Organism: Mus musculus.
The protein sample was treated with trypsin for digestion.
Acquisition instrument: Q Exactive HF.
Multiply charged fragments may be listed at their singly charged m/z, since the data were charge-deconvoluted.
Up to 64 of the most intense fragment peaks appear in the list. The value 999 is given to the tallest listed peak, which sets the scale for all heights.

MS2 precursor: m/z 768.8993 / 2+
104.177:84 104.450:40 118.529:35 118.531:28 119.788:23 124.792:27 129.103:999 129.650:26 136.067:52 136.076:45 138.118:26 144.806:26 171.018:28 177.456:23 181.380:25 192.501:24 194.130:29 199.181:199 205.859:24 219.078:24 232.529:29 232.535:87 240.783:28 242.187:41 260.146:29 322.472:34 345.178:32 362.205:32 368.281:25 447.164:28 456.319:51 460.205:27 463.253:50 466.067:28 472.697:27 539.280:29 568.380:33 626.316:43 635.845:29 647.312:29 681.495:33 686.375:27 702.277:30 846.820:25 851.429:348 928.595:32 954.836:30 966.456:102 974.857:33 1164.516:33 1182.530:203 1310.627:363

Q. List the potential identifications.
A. LLKTDN[+0.9840]GPAYTSQK
ID confidence: firm
Other possibilities: none in contention

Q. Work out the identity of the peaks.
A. y1-H2O (129.103), imm Y (136.076), a2 (199.181), int(LK) (242.187), y3-NH3 (345.178), y3 (362.205), b4 (456.319), int(KTDN[+0.9840]) (460.205), y4 (463.253), y5 (626.316), b6 (686.375), y8 (851.429), y9 (966.456), y11-H2O (1164.516), y11 (1182.530), y12 (1310.627)

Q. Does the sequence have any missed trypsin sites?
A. Missed sites: 1, after K3.

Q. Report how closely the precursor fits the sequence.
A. That is an error of +0.6 ppm, since the calculated m/z is 768.8988.